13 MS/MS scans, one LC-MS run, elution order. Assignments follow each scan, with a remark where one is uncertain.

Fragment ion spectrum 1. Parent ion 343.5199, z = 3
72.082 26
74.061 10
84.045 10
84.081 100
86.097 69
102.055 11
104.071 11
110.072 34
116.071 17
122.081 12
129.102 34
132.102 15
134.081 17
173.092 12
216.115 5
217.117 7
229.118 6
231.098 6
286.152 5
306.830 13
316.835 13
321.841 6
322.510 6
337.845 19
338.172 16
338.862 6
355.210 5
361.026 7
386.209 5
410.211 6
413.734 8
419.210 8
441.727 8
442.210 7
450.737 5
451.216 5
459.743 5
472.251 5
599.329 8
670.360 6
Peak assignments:
132.102 y1+
599.329 y5+
670.360 y6+
386.209 y7++
450.737 y8++
441.727 y8-H2O++
442.210 y8-NH3++
337.845 p-NH3+++
74.061 imm. T
84.045 imm. E-H2O
84.081 imm. K-NH3
86.097 imm. L/I
102.055 imm. E
110.072 imm. H
Candidates, best first:
- KETASSRHL | 0.95
Modifications: none; Elemental formula: C42H73N15O15; Error: -3.1 ppm; Bonds covered: 5 of 8; Protein: Leucine zipper protein 1 (LUZP1, Q86V48); Species: Homo sapiens

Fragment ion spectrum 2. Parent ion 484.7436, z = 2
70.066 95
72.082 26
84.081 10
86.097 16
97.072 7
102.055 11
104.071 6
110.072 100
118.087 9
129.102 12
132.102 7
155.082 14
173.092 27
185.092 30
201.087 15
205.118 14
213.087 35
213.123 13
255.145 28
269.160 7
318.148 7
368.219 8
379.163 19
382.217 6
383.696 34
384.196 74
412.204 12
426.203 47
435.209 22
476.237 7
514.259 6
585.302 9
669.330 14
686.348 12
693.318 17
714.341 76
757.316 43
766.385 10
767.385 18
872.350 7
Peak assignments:
118.087 y1+
255.145 y2+
514.259 b4+
585.302 b5+
714.341 b6+
426.203 b7++
686.348 a6+
476.237 p-NH3++
72.082 imm. V
86.097 imm. L/I
102.055 imm. E
110.072 imm. H
Candidates, best first:
- RDLEAEHV | 0.70
- none of these | 0.30

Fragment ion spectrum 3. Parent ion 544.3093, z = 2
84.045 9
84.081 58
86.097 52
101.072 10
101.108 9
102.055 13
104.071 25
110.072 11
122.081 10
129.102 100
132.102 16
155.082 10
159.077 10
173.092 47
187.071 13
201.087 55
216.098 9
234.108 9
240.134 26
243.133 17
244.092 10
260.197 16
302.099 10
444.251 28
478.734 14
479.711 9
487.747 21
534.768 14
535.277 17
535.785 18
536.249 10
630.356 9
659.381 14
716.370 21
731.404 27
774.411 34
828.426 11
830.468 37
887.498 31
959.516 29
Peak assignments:
132.102 y1+
630.356 y6+
731.404 y7+
830.468 y8+
959.516 y9+
240.134 b2-H2O+
101.108 a1+
84.045 imm. E-H2O
84.081 imm. K-NH3
86.097 imm. L/I
102.055 imm. E
Candidates, best first:
- KEVTAAREAL | 0.80
- KEVDKNNKL | 0.20
More than one sequence is compatible with the scan.

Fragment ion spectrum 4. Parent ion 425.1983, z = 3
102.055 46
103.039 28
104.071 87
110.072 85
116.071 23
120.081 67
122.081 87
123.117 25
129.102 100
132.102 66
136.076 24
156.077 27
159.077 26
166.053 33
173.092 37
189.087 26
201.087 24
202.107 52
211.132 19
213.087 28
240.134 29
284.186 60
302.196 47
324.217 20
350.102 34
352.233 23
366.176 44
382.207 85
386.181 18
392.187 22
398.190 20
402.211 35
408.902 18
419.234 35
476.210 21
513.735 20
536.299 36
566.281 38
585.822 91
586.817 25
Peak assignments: no ion series assigned
Candidates, best first: none found

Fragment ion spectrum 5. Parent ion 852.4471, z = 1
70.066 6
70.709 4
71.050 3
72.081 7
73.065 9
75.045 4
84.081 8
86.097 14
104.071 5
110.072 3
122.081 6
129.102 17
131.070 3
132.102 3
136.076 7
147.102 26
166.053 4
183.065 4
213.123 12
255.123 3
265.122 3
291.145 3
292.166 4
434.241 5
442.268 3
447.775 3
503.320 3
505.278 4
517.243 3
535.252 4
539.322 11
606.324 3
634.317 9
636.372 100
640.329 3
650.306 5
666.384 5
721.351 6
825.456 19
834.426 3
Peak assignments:
132.102 y1+
503.320 y5+
666.384 y6+
535.252 b5+
634.317 b6+
721.351 b7+
517.243 b5-H2O+
606.324 a6+
72.081 imm. V
84.081 imm. K-NH3
86.097 imm. L/I
136.076 imm. Y
Candidates, best first:
- ADYKGVSL | 0.90
Modifications: none; Elemental formula: C38H61N9O13; Error: +1.1 ppm; Bonds covered: 5 of 7

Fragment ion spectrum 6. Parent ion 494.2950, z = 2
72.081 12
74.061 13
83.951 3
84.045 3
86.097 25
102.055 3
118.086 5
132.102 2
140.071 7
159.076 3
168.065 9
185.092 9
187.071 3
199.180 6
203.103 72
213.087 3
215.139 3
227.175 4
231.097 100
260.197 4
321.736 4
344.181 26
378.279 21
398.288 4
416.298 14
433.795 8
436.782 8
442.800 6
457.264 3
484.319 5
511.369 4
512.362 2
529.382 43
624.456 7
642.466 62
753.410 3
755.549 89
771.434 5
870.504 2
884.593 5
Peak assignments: no ion series assigned
Candidates, best first: unidentified
Seems to contain ions of: TELLIRKL/2 at m/z 493.32, with y1+ 132.102, b2+ 231.097, y2+ 260.197, b3+ 344.181, y3+ 416.298, b4+ 457.264, y4+ 529.382, y5+ 642.466, y6+ 755.549, y7+ 884.593

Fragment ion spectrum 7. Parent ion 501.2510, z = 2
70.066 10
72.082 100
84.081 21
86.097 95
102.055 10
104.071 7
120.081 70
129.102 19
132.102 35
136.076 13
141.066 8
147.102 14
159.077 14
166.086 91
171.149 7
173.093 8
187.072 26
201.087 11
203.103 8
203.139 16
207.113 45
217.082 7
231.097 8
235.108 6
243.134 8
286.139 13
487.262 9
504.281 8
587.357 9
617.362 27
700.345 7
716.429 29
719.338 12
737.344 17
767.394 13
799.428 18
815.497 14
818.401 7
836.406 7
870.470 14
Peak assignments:
166.086 y1+
767.394 y7+
235.108 b2+
737.344 b7+
719.338 b7-H2O+
818.401 b8-H2O+
207.113 a2+
141.066 int(AS-H2O)
159.077 int(AS)
173.093 int(TA)
72.082 imm. V
84.081 imm. K-NH3
120.081 imm. F
Candidates, best first:
- SFDKTASVF | 0.70
- none of these | 0.30
Likely interfering peptide: GEVVIRDTL/2 at m/z 501.29, with y1+ 132.102, b2+ 187.072, b3+ 286.139, y4+ 504.281, y5+ 617.362, y6+ 716.429, y7+ 815.497, b8+ 870.470

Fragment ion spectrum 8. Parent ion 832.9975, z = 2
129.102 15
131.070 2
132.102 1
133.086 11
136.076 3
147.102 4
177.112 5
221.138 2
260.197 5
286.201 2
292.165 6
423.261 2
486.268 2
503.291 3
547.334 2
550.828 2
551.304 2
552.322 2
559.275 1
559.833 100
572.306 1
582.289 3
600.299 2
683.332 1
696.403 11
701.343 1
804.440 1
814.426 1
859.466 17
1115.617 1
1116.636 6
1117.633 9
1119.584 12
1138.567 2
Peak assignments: no ion series assigned
Candidates, best first: not identified

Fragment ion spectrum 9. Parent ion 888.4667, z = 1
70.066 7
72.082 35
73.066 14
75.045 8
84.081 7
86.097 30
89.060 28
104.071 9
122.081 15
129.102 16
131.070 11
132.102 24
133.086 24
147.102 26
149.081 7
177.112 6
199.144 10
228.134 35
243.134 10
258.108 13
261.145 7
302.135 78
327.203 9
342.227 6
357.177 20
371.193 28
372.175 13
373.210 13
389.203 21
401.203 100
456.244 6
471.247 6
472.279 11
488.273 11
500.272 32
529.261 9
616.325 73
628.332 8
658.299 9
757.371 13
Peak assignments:
132.102 y1+
261.145 y2+
389.203 y3+
488.273 y4+
302.135 b3+
401.203 b4+
500.272 b5+
628.332 b6+
757.371 b7+
243.134 y2-H2O+
371.193 y3-H2O+
471.247 y4-NH3+
373.210 a4+
472.279 a5+
199.144 int(VV)
228.134 int(VQ)
258.108 int(QE)
327.203 int(VVQ)
357.177 int(VQE)
456.244 int(VVQE)
72.082 imm. V
86.097 imm. L/I
Candidates, best first:
- SDVVVQEL | 0.95
Modifications: none; Elemental formula: C38H65N9O15; Error: -0.7 ppm; Bonds covered: 5 of 7; Protein: Acetyl-coenzyme A synthetase 2-like, mitochondrial (ACSS1, Q9NUB1); Species: Homo sapiens

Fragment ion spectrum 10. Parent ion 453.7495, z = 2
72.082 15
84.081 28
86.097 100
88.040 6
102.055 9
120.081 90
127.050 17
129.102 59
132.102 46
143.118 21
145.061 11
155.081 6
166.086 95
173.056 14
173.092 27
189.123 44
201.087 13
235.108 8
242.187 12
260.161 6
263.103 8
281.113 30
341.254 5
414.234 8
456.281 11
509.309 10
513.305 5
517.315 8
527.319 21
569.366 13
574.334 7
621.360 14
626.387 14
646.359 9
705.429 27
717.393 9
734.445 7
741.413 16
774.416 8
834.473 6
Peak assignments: no ion series assigned
Candidates, best first: unidentified
Seems to contain ions of: AEKLGFAGL/2 at m/z 453.26, with y1+ 132.102, y2+ 189.123, b2+ 201.087, y3+ 260.161, b6+ 646.359, y7+ 705.429, b7+ 717.393, b8+ 774.416, y8+ 834.473

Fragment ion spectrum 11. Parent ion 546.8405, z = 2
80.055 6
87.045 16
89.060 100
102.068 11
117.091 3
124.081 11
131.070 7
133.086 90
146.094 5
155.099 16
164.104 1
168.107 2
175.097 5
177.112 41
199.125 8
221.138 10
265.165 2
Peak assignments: no ion series assigned
Candidates, best first: not identified

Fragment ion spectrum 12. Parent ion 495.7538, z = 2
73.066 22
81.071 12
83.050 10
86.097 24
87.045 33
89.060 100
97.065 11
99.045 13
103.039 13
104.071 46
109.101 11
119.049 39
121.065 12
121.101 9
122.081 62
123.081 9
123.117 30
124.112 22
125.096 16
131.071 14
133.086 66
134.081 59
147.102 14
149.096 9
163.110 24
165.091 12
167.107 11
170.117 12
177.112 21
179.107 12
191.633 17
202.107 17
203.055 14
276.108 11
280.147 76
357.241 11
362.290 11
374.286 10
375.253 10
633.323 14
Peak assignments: no ion series assigned
Candidates, best first: unassigned

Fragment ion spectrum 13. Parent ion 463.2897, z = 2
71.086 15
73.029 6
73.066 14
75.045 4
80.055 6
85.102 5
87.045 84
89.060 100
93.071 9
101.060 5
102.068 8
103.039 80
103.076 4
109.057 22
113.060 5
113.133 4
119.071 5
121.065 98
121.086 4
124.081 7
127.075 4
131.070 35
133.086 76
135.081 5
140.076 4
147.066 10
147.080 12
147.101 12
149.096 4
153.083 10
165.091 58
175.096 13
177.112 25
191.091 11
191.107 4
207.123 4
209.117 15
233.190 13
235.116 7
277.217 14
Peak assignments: no ion series assigned
Candidates, best first: no confident match

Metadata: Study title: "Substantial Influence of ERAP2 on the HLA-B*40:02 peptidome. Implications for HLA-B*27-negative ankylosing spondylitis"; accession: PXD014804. The sample was taken from Homo sapiens. Sample conditions: strain: HMy2.C1R transfected with HLA-B*40:02; material: B lymphoblastoid cells; extract: HLA class I-bound peptides (W6/32 immunoaffinity, acid elution). Digestion protocol: none (no protease). Acquisition details: instrument Q Exactive, fragmentation HCD.